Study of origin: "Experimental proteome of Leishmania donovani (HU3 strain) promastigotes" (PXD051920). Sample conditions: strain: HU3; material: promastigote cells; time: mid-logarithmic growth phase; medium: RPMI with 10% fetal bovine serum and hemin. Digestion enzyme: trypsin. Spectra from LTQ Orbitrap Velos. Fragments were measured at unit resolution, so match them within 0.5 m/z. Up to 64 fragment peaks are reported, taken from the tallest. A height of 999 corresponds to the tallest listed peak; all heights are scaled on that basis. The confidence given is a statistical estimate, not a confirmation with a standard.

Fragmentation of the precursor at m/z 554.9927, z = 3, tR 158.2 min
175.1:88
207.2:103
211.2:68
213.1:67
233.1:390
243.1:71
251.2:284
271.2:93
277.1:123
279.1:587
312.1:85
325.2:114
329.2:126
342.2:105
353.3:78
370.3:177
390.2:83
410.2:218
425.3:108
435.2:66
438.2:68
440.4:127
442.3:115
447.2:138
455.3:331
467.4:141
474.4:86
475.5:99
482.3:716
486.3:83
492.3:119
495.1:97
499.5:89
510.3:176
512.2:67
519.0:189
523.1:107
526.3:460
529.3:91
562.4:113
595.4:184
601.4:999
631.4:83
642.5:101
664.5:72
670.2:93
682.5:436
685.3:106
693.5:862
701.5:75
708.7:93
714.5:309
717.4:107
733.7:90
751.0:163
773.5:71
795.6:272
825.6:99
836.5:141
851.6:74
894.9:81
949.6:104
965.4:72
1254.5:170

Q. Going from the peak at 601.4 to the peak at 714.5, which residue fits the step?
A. They sit 113.1 apart, and that matches leucine or isoleucine (L/I) (residue mass 113.1).

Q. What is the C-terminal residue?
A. Arginine [R].

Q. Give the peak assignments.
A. 175.1: y1, 243.1: a3, 271.2: b3, 353.3: b4-17, 370.3: b4, 467.4: b5, 475.5: b9(2+), 486.3: y4-18, 523.1: b10-18(2+), 562.4: b6-18, 601.4: y5, 708.7: b7, 714.5: y6, 773.5: y14-18(2+), 836.5: b8, 949.6: b9

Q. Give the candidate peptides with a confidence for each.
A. VNGVPLQQILPDTLR
Conf.: 99%
Also possible: -

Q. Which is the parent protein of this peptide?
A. 40S ribosomal protein S16, putative (CGC20_4945, E9BI96), residues 37 to 51; it is shared, with other genes numbering 1.

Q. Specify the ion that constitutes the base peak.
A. The peak at m/z 601.4 is the ion y5, which here means the last 5 residues (PDTLR), charge 1+.

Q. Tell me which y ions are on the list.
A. y1, y5 and y6.

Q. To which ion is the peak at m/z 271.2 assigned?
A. The peak at m/z 271.2 belongs to b3, i.e. the first 3 residues (VNG), charge 1+.